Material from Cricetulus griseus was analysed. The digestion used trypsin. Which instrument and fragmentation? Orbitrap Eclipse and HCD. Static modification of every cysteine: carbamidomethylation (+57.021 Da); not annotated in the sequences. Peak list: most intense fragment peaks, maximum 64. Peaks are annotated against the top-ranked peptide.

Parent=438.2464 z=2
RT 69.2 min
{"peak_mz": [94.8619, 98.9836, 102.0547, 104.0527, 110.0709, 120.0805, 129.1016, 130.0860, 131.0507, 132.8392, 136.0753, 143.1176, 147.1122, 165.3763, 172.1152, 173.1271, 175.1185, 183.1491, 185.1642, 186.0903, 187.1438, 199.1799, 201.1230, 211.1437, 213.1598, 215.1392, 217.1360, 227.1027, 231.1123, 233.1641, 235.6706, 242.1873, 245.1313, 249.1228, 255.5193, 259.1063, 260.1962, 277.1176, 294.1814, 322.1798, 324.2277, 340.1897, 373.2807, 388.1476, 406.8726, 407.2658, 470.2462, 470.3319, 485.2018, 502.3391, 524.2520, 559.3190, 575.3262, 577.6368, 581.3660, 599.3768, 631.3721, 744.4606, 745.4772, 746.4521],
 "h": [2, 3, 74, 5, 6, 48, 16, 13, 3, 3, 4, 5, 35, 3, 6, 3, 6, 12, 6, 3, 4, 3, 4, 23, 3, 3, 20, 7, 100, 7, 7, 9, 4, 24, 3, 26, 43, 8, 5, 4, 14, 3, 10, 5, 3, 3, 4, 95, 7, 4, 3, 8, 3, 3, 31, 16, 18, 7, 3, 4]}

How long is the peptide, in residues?
It has 7 residues.

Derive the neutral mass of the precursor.
(m/z − 1.00728) × 2 = 874.478 Da.

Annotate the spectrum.
147.1122 y1 +K
260.1962 y2 +L
373.2807 y3 +L
470.3319 y4 +P
235.6706 y4^2
599.3768 y5 +E
746.4521 y6 +F
277.1176 b2 +EF
129.1016 y1-H2O
130.0860 y1-NH3
242.1873 y2-H2O
581.3660 y5-H2O
259.1063 b2-H2O
388.1476 b3-H2O
485.2018 b4-H2O
102.0547 a1
249.1228 a2
183.1491 int PL-CO
211.1437 int PL
227.1027 int EP
324.2277 int PLL
120.0805 F immonium

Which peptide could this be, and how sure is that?
EFEPLLK (very strong)

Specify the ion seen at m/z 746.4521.
m/z 746.4521 is assigned as y6, that is, the last 6 residues (FEPLLK), charge 1+.